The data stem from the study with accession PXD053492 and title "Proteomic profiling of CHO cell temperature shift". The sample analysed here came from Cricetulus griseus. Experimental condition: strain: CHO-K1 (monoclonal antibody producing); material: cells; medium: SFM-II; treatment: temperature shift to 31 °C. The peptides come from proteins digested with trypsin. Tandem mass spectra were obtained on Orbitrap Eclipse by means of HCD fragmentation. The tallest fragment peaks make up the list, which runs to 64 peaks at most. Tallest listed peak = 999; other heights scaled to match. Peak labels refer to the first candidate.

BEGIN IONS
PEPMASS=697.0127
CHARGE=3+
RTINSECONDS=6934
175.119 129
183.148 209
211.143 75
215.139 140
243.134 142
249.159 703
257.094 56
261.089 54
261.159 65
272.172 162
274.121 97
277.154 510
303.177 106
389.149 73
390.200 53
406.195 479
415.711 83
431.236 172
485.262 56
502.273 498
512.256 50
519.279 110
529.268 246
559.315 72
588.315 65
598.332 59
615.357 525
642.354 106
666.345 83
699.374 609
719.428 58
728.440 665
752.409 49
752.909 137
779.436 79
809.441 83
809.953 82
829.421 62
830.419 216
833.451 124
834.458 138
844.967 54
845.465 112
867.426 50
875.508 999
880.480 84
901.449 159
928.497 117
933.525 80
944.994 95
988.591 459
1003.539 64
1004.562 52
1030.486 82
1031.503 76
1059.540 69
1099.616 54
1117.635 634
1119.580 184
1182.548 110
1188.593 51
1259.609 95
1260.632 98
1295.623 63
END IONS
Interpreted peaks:
175.119 y1
272.172 y2
389.149 internal-EAMG
415.711 y7(2+)
512.256 y4-NH3
529.268 y4
642.354 y5
699.374 y6
829.421 b7
830.419 y7
901.449 y8
928.497 b8
1030.486 y9
1059.540 b9
1188.593 b10
1259.609 b11
1260.632 y11
Matches:
1) LKTLEEDVMEAMGIQEPR (very strong, 99%)
Chemical formula: C88H149N23O31S2
Explained intensity: 21%
Cleavages seen: 10 of 17
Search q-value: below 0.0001
Organism: Cricetulus griseus
Neutral mass: 2088.016 Da
Order not fixed by the main ion series: L1-D7, Q15-E16
Apparently also in the isolation window: YLELFLLAQQR, 2+, precursor 697.39. Ions: b2 277.154, y2 303.177, b3 406.195, y3 431.236, y4 502.273, b4 519.279, y5 615.357, b5 666.345, y6 728.440, y7 875.508, y8 988.591, y9 1117.635